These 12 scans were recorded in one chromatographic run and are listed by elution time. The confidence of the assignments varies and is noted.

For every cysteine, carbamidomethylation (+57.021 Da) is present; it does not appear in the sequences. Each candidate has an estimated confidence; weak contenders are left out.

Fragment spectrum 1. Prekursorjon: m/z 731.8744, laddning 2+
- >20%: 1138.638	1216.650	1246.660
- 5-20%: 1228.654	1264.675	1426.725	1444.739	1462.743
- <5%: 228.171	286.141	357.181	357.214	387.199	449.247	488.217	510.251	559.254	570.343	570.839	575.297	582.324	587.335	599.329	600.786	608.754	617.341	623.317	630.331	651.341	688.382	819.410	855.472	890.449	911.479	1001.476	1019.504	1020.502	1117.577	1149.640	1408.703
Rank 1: no confident match

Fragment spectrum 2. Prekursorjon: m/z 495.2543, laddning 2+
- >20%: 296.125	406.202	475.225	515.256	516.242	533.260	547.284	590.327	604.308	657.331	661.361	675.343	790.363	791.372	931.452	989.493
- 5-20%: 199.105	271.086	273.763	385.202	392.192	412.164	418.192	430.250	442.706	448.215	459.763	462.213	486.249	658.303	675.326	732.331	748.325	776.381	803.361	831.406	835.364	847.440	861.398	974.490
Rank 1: no reliable match

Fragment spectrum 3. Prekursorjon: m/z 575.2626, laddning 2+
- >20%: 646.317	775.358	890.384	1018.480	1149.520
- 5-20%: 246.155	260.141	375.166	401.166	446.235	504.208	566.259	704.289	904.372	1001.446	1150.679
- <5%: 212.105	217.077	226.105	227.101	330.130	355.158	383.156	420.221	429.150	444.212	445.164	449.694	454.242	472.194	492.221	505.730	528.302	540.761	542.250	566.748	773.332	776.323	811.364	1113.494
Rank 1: no peptide assigned

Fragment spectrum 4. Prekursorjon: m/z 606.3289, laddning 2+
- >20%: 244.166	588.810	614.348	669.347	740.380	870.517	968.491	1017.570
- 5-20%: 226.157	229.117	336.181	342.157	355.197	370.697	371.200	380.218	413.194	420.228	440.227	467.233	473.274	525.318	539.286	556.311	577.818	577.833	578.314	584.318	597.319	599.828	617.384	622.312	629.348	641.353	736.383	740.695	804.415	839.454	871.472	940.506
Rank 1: no peptide assigned

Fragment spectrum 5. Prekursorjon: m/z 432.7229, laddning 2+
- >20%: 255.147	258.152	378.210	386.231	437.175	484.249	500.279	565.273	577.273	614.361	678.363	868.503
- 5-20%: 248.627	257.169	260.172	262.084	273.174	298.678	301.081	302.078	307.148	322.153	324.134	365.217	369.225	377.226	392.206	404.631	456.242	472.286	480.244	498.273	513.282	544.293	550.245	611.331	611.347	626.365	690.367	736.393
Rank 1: unassigned

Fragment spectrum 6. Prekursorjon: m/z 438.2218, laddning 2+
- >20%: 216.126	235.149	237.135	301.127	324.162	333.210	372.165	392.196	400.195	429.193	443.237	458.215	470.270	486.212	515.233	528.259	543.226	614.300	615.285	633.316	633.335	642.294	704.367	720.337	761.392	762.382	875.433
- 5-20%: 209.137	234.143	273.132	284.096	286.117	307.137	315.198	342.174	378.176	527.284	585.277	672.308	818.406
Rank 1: unknown

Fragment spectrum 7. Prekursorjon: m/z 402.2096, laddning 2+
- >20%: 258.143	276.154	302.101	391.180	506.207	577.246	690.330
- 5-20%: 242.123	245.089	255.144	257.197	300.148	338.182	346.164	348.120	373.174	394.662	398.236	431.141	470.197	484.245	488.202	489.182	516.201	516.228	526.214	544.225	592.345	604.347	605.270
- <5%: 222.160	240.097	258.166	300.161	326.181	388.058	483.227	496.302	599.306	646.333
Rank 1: no reliable match

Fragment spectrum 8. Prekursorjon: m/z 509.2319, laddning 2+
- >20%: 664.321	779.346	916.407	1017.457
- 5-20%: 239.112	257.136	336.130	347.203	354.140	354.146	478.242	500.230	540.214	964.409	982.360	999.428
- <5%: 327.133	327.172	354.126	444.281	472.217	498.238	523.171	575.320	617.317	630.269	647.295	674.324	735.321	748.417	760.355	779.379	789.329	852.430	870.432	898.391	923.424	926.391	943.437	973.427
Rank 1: not identified

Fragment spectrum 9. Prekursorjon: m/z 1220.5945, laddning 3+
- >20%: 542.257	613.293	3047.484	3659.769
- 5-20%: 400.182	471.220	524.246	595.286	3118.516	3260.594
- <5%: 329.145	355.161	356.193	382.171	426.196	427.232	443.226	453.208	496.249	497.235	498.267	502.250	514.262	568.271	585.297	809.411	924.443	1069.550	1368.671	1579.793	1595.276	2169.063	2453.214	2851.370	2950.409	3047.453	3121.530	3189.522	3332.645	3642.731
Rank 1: none found

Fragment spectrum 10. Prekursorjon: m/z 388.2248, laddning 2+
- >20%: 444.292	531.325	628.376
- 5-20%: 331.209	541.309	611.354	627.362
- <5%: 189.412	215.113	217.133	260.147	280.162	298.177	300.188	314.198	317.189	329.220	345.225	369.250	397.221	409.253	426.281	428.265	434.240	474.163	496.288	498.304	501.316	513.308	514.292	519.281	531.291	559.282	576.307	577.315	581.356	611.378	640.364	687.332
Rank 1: LMSLVGR [0.45]; or none of these [0.55]
Fragment annotation: y2-NH3 at 215.113 | a2 at 217.133 | y3 at 331.209 | y4-H2O at 426.281 | y4 at 444.292 | y5-H2O at 513.308 | y5-NH3 at 514.292 | y5 at 531.325

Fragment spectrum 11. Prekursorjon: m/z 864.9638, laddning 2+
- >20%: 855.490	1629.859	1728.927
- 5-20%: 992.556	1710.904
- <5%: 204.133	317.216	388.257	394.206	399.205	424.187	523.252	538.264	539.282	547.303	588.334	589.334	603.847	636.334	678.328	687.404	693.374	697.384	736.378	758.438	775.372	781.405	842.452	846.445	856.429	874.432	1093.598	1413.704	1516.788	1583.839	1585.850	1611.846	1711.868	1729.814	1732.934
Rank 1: not identified

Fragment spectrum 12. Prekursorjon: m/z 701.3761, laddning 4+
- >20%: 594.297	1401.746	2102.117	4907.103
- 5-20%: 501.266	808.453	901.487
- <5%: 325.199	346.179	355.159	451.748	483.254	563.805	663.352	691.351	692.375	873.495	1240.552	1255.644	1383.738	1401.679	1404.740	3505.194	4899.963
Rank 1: unidentified

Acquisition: organism=Caulobacter vibrioides NA1000. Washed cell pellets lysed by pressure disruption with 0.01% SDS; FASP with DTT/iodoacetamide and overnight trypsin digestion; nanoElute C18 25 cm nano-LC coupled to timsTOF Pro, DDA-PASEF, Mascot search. Conditions of this sample: strain: NA1000; material: whole cells. Digested with trypsin. Which instrument? timsTOF Pro.